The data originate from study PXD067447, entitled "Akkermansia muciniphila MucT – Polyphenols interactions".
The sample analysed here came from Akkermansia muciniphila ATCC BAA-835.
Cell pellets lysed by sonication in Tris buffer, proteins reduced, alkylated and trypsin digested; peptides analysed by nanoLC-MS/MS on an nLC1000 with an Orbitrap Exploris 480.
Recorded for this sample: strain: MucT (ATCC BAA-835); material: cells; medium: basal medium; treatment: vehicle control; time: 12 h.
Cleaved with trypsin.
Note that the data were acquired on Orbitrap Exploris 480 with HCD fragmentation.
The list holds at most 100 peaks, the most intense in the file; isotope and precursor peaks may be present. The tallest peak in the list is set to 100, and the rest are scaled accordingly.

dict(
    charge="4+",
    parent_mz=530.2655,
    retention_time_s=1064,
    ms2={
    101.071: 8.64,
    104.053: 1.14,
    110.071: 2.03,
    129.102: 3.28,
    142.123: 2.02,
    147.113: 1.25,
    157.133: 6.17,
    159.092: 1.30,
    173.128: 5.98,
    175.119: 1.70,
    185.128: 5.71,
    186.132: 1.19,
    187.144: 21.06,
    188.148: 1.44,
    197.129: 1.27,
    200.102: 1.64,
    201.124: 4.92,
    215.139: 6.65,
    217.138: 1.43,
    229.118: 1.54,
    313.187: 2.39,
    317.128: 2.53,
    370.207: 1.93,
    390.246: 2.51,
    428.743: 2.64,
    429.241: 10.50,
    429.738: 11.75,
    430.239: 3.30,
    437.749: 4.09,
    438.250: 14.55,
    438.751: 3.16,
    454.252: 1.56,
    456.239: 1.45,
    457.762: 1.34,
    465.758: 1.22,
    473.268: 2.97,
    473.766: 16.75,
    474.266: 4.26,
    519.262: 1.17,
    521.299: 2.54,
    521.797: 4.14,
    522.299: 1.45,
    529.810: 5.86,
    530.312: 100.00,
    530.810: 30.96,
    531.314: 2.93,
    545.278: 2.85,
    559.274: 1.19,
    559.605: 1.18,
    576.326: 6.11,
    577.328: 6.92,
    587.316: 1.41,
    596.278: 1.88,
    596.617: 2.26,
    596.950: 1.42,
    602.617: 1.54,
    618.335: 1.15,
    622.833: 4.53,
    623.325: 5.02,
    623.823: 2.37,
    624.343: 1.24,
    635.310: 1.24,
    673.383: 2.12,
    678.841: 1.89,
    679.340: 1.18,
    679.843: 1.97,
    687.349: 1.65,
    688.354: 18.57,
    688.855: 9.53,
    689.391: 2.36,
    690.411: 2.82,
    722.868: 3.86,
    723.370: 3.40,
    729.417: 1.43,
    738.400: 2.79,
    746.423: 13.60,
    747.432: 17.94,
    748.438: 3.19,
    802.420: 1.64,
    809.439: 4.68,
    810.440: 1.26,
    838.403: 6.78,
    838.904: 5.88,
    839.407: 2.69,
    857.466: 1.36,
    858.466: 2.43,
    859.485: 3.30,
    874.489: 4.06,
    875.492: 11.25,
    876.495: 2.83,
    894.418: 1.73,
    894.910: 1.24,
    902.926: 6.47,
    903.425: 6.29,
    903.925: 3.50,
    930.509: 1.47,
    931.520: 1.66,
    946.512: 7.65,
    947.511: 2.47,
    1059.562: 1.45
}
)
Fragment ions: 187.14: a2 | 101.07: imm(Q) | 838.40: y14^2 | 215.14: b2 | 902.93: y15^2 | 903.43: y15^2 iso1 | 838.90: y14^2 iso1 | 623.33: y10^2 | 722.87: y12^2 | 903.93: y15^2 iso2 | 723.37: y12^2 iso1 | 545.28: y5 | 839.41: y14^2 iso2 | 623.82: y10^2 iso1 | 673.38: y6 | 678.84: y11-17^2 | 894.42: y15-17^2 | 175.12: y1 | 931.52: y8 iso1 | 687.35: y11^2 | 802.42: y7 | 930.51: y8 | 1059.56: y9 | 188.15: a2 iso1 | 159.09: imm(W) | 197.13: b2-18 | 635.31: y16^3 | 465.76: y8^2 | 559.27: y14^3 | 679.34: y11-17^2 iso1 | 559.61: y14^3 iso1
Peptide: LTVECQAQWEKEKGQNAR (very strong)
Modified residues: none | Calculated monoisotopic mass: 2117.0324 Da | Mass error: +0.2 ppm | Bonds covered: 12 of 17 | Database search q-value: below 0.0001 | Organism: Akkermansia muciniphila | Neutral mass: 2117.033 Da
Probably mixed in: LAQGLWSRK, 2+, precursor 529.81. Ions: 147.11: y1 | 185.13: b2 | 313.19: b3 | 370.21: b4 | 390.25: y3 | 576.33: y4 | 874.49: y7